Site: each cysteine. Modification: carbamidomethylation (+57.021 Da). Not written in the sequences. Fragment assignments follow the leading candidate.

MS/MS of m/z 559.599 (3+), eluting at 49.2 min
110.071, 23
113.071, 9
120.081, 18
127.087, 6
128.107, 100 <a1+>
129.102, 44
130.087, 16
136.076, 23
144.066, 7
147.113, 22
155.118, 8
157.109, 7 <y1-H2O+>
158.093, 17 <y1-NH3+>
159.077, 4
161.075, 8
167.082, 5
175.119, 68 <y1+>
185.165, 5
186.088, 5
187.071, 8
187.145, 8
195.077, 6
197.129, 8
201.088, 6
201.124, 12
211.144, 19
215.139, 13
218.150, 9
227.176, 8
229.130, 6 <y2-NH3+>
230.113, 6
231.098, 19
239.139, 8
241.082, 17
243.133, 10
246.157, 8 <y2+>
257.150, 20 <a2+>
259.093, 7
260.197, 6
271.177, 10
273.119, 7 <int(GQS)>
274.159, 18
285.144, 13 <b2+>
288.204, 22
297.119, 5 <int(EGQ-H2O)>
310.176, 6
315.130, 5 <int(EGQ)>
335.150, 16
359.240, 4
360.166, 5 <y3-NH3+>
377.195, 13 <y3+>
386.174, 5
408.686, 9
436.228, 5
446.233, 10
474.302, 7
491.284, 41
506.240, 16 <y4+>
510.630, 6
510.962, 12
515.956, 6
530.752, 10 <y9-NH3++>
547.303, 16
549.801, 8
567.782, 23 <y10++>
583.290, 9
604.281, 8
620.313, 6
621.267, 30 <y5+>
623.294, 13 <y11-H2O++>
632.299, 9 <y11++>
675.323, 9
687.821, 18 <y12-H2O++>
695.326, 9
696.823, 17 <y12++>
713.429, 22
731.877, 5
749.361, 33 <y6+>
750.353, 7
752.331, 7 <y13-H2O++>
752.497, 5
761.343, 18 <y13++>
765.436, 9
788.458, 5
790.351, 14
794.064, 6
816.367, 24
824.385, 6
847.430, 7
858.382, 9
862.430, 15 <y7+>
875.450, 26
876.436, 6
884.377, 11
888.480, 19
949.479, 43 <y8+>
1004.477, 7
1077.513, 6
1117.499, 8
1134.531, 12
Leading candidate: [Acetyl]-LEEEGQSLKDEMAR
Confidence: 99%
Could also be: nothing close
Mods: acetylation on the N-terminus
Molecular formula: C68H113N19O28S
Calculated monoisotopic mass: 1675.7723 Da
Intensity explained: 39%
Bonds covered: 12 of 13
Source protein: Glial fibrillary acidic protein (GFAP, P14136)
Residues: 331-344
Stretches of unproven order: G5-Q6

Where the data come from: The sample under study is from Homo sapiens. Conditions of this sample: clinical group: histologically normal; time: adult; material: retina; extract: SDS-PAGE gel protein fractionation; method: gel fractionation, LTQ Orbitrap Elite; fraction: 21. Cleavage enzyme: trypsin. Frag. method: HCD.